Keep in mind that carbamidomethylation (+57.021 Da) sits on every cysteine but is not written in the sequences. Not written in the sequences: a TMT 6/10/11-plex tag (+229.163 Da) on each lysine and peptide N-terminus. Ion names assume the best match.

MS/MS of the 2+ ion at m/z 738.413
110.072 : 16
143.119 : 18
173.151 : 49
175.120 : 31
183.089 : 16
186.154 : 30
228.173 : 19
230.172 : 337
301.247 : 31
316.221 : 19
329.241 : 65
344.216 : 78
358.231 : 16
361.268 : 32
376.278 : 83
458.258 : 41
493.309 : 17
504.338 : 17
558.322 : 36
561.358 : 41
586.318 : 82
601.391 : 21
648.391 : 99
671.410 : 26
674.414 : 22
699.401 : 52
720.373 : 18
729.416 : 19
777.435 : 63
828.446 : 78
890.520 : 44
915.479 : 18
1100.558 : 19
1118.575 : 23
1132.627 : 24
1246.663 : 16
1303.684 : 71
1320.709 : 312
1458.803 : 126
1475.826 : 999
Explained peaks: [(376.278, "y1 +K"), (504.338, "y2 +Q"), (561.358, "y3 +G"), (648.391, "y4 +S"), (777.435, "y5 +E"), (890.520, "y6 +L"), (1132.627, "y8 +NQ"), (344.216, "b1 +N"), (458.258, "b2 +N"), (586.318, "b3 +Q"), (699.401, "b4 +L"), (828.446, "b5 +E"), (915.479, "b6 +S"), (1100.558, "b8 +GQ"), (316.221, "a1"), (558.322, "a3"), (671.410, "a4"), (729.416, "p-18(2+)"), (1475.826, "p"), (230.172, "whole tag")]
Peptide: NNQLESGQK
Certainty: almost certain
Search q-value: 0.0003; Cleavage: one end was not made by the enzyme; Order not fixed by the main ion series: none

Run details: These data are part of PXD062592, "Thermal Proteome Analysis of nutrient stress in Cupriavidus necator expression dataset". The sample analysed here came from Cupriavidus necator H16. Experimental condition: strain: H16; material: cells. Protein cleavage by trypsin. Note that the instrument was Q Exactive. Processing: isotope clusters collapsed and converted to charge 1; other peaks left as measured.